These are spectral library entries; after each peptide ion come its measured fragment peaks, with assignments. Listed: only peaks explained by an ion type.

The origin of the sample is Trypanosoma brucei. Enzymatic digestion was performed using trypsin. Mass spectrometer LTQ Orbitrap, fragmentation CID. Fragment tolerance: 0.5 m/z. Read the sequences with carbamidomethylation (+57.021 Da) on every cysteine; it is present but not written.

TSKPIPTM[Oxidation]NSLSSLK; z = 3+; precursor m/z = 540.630
312.7;11.1 "b6(2+)"
347.3;15.6 "y3"
363.4;28.7 "b7(2+)"
428.0;47.7 "b8-18(2+)"
434.3;22.9 "y4"
509.3;21.5 "b5-18"
527.3;100.0 "b5"
634.3;30.0 "y6"
644.2;52.2 "y12-17(2+)"
652.3;29.4 "y12(2+)"
716.3;33.2 "y13(2+)"
748.4;59.0 "y7"
749.5;27.5 "y7 13C"
895.5;23.9 "y8"
Est. probability: 99%